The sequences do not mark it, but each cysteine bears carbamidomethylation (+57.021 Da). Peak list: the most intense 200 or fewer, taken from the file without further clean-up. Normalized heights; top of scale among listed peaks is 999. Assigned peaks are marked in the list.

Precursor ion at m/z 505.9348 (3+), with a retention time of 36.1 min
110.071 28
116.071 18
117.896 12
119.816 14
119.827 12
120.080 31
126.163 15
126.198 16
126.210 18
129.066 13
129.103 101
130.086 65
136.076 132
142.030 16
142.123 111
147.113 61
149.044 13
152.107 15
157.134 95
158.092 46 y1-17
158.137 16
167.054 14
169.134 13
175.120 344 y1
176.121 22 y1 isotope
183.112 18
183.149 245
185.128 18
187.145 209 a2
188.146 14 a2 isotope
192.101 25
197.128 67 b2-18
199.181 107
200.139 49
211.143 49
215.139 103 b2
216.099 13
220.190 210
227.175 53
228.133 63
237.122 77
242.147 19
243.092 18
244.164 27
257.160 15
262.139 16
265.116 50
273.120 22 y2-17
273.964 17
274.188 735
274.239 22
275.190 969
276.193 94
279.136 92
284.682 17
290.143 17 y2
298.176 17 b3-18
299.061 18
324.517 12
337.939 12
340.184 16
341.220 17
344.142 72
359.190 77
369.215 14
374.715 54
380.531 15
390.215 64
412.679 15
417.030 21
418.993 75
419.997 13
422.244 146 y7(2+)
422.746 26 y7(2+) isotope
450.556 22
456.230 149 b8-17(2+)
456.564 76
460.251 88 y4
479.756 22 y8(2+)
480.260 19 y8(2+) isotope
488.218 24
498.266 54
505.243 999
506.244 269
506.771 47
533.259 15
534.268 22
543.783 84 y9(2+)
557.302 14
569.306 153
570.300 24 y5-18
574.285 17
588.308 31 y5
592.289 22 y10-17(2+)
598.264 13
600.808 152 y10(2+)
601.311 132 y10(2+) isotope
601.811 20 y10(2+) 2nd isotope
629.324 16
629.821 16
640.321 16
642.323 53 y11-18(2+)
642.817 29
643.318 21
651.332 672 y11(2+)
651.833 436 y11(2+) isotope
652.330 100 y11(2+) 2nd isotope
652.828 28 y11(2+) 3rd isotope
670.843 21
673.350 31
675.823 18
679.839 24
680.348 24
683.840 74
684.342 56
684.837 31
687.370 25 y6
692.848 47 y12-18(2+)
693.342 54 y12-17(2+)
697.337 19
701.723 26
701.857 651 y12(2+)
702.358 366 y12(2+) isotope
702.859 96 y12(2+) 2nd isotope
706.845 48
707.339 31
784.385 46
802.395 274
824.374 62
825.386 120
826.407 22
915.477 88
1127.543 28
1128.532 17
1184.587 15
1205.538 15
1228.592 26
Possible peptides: {"ITTNQDRVQGIDR": 0.99}
Precursor error: +1.6 ppm | From protein: Fat-body protein 1 (Fbp1, Q04691) | Protein positions: 20-32 | Protein's organism: Drosophila melanogaster

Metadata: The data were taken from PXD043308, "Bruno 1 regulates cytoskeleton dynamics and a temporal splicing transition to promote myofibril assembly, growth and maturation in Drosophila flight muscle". Sample from Drosophila melanogaster. Experimental condition: material: flight muscle. Enzyme used for proteolysis: trypsin. Instrument = Q Exactive HF; fragmentation = HCD.